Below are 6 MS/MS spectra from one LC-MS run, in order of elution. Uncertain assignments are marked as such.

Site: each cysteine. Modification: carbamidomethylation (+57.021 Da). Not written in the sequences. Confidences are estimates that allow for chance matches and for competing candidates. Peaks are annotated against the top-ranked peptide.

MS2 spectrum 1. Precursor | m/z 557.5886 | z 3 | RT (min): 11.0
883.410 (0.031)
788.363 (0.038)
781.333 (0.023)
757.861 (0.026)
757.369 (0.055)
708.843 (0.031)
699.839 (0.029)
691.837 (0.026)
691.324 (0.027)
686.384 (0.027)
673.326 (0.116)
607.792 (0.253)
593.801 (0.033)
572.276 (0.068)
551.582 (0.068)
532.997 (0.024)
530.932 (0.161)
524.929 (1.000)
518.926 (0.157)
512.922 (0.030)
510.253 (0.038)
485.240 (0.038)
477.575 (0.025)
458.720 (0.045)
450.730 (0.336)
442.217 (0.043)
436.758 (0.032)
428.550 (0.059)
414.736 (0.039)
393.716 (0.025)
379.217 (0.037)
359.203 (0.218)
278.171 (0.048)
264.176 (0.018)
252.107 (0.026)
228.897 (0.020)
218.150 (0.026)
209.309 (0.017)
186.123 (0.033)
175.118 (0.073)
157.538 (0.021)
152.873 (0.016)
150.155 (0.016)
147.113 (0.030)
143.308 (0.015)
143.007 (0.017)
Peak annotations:
m/z 175.12: y1
m/z 359.20: y3
m/z 278.17: b4^2
m/z 450.73: b7^2
m/z 485.24: y5-98
m/z 572.28: y6-98
m/z 673.33: y7-98
m/z 788.36: y8-98
m/z 708.84: y13-98^2
m/z 883.41: b7-17
m/z 442.22: b7-17^2
m/z 607.79: b11-98^2
m/z 699.84: b13-98^2
m/z 524.93: precursor-98^3
m/z 551.58: precursor-18^3
Putative peptide: RRLETEDTSGS(ph)PSR - strong, 95%
Calculated mass: 1669.7421 Da

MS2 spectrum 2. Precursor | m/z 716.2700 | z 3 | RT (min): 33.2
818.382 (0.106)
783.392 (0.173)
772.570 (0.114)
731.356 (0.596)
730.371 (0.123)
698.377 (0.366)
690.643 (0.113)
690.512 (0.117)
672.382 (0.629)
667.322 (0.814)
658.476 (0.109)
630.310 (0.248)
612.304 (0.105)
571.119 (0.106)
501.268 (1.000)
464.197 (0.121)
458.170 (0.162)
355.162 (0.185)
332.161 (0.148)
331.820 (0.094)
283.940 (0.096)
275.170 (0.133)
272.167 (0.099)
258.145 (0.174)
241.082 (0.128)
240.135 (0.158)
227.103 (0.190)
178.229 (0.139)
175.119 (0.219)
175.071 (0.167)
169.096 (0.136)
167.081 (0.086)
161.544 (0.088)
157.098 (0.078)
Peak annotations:
m/z 275.17: y2
m/z 501.27: y4
m/z 630.31: y5
m/z 731.36: y6
m/z 175.07: b2
m/z 258.15: y2-17
m/z 612.30: y5-18
m/z 332.16: int. PAY
m/z 355.16: int. PEQ
Putative peptide: SSPAYCTS(ph)SS(ph)DITEPEQK - very weak, 10%; SSPAYCTSS(ph)S(ph)DITEPEQK - very weak, 10%; SSPAYCTS(ph)S(ph)SDITEPEQK - very weak, 10%; SSPAYCT(ph)SSS(ph)DITEPEQK - very weak, 5%; something unlisted - moderate, 65%
The doubt is over which residue is modified.

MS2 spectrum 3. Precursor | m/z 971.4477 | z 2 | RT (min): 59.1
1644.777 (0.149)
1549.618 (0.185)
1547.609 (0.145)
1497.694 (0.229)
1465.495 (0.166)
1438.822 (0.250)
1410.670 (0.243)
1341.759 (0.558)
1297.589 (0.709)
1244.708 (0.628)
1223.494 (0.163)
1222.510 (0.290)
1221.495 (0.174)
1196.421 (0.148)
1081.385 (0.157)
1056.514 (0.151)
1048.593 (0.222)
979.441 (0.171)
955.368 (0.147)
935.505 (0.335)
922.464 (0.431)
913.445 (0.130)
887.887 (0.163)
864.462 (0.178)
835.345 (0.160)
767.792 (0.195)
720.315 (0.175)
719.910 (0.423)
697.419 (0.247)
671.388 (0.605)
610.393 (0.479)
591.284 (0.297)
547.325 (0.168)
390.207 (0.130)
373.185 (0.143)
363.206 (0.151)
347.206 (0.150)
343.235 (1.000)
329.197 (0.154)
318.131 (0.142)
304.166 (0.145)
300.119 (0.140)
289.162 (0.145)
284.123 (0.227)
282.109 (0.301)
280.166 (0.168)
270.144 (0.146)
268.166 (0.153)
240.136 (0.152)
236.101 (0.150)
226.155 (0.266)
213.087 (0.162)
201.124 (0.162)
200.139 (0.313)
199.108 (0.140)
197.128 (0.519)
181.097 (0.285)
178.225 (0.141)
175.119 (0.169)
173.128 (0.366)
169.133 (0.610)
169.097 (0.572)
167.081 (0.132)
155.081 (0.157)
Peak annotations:
m/z 343.24: y3
m/z 610.39: y6
m/z 697.42: y7
m/z 1056.51: y10
m/z 200.14: b2
m/z 347.21: b3
m/z 547.33: b5
m/z 1297.59: y13-98
m/z 1410.67: y14-98
m/z 1497.69: y15-98
m/z 1644.78: y16-98
m/z 329.20: b3-18
m/z 922.46: precursor-98^2
m/z 268.17: int. PGL
m/z 282.11: int. DSP-18
m/z 300.12: int. DSP
Putative peptide: AKFSIGS(ph)DEDDSPGLPVK - strong, 90%
Calculated mass: 1940.8769 Da

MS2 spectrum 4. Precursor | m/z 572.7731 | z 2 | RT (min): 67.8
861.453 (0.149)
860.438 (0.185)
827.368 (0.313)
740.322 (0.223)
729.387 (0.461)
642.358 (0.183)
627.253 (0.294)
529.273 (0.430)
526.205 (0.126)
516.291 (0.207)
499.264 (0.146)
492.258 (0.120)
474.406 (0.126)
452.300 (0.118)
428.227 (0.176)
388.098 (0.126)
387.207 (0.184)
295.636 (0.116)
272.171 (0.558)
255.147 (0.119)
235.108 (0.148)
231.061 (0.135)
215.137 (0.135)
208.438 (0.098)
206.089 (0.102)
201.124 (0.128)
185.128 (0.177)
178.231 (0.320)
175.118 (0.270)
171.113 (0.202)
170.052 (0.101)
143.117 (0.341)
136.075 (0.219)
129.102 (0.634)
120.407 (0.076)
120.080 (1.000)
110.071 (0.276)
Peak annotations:
m/z 175.12: y1
m/z 272.17: y2
m/z 526.21: y4
m/z 627.25: y5
m/z 740.32: y6
m/z 827.37: y7
m/z 171.11: b2
m/z 255.15: y2-17
m/z 428.23: y4-98
m/z 529.27: y5-98
m/z 642.36: y6-98
m/z 729.39: y7-98
m/z 387.21: b4-18
m/z 143.12: a2
m/z 201.12: int. SL
m/z 235.11: int. FS
m/z 120.08: imm. F
Putative peptide: GLFSLTSS(ph)PR - strong, 90%; GLFSLTS(ph)SPR - very weak, 10%
The doubt is over which residue is modified.
Calculated mass: 1143.5325 Da

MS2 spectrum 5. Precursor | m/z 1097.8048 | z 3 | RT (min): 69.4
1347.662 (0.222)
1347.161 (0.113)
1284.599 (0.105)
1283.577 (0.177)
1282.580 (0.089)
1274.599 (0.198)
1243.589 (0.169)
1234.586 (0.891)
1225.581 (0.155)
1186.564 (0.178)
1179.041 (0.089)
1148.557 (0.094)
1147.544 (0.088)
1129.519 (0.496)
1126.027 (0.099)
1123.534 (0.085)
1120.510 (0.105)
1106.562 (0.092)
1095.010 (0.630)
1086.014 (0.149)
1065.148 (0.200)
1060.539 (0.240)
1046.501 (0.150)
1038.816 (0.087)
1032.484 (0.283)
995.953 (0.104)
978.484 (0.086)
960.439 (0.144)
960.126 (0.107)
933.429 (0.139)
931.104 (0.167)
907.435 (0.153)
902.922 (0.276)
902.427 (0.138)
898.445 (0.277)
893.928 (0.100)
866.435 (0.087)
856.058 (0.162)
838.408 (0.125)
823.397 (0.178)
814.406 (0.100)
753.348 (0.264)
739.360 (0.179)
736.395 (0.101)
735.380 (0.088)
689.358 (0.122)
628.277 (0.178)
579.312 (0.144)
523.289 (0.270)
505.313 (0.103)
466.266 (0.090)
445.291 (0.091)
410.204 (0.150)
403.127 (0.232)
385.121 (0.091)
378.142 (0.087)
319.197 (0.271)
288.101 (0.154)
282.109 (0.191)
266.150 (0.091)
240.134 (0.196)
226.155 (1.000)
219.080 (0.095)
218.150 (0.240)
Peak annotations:
m/z 218.15: y2
m/z 319.20: y3
m/z 466.27: y4
m/z 523.29: y5
m/z 739.36: y7
m/z 902.43: y8
m/z 1274.60: y11
m/z 838.41: y15^2
m/z 902.92: y16^2
m/z 960.44: y17^2
m/z 995.95: y18^2
m/z 1095.01: y20^2
m/z 1283.58: y23^2
m/z 219.08: b2
m/z 893.93: y16-18^2
m/z 1086.01: y20-18^2
m/z 1129.52: y21-98^2
m/z 1234.59: y23-98^2
m/z 1347.16: y25-98^2
m/z 288.10: b3-98
m/z 403.13: b4-98
m/z 628.28: b6-98
m/z 1065.15: precursor-98^3
m/z 226.16: int. PK
m/z 378.14: int. PLS(ph)
m/z 1347.66: y25-98^2+i
Putative peptide: SMS(ph)DPKPLS(ph)PTADESSRAPFQYSEGFTAK - strong, 90%; S(ph)MSDPKPLS(ph)PTADESSRAPFQYSEGFTAK - very weak, 5%
The doubt is over which residue is modified.
Calculated mass: 3290.3880 Da

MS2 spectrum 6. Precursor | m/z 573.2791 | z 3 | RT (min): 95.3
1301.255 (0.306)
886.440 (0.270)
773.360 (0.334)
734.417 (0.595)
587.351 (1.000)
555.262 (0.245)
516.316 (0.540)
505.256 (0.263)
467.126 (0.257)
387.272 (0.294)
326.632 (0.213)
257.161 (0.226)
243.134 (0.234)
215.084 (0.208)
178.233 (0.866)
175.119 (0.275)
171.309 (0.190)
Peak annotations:
m/z 175.12: y1
m/z 387.27: y3
m/z 516.32: y4
m/z 587.35: y5
m/z 734.42: y6
m/z 257.16: y2-17
m/z 886.44: b8-98
m/z 243.13: int. EL
Putative peptide: S(ph)KTMVDELFAEIVR - moderate, 65%; SKT(ph)MVDELFAEIVR - very weak, 25%
The doubt is over which residue is modified.

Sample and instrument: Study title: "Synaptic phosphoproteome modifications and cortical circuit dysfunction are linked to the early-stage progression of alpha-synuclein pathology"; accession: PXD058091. The biological material was derived from Mus musculus. Mice were injected in the cortex or striatum with mouse alpha-synuclein preformed fibrils (PFFs) or monomeric alpha-synuclein as control to model early synucleinopathy. Phosphoproteomics of sensorimotor cortex homogenates 3 months post-injection compares PFF- versus monomer-injected animals for each injection site. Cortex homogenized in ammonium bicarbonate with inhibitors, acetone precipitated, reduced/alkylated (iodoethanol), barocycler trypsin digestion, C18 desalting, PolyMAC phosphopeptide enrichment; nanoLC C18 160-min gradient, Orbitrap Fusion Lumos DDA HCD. Experimental condition: strain: C57; material: sensorimotor cortex homogenate; treatment: alpha-synuclein preformed fibrils; time: 3 months post-injection; extract: phosphopeptide enrichment (PolyMAC). Digestion protease: trypsin. Fragmentation was carried out by HCD, with Orbitrap Fusion Lumos as the instrument.